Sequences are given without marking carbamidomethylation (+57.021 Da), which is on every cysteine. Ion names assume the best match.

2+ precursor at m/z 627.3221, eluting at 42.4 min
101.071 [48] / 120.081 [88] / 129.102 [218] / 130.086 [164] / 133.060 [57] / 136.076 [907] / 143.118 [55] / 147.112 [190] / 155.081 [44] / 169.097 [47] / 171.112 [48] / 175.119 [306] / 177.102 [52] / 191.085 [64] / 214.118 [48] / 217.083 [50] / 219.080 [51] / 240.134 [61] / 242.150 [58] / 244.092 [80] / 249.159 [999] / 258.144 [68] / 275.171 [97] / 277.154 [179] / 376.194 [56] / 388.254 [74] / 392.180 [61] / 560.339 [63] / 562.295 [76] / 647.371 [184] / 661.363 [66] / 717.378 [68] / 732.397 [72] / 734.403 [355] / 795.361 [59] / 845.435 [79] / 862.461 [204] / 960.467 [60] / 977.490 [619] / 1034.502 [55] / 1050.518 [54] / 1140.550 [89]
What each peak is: y(1) at 147.112, y(2) at 275.171, y(3) at 388.254, y(5) at 560.339, y(6) at 647.371, y(7) at 734.403, y(8) at 862.461, y(9) at 977.490, y(10) at 1140.550, b(2) at 277.154, b(3) at 392.180, y(1)-H2O at 129.102, y(1)-NH3 at 130.086, y(2)-NH3 at 258.144, y(7)-NH3 at 717.378, y(8)-NH3 at 845.435, y(9)-NH3 at 960.467, a(2) at 249.159, LQ internal at 242.150, DQ internal at 244.092, Imm-Q at 101.071, Imm-Y at 136.076
Interpretation: LYDQSSATLQK
Estimated confidence: 99%
Not ruled out: none found
Modified residues: none; Monoisotopic mass: 1252.6299 Da; Intensity explained: 78%; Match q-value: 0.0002; Order not fixed by the main ion series: A7-T8

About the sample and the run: The sample was digested using trypsin. Spectrometer: Q Exactive HF.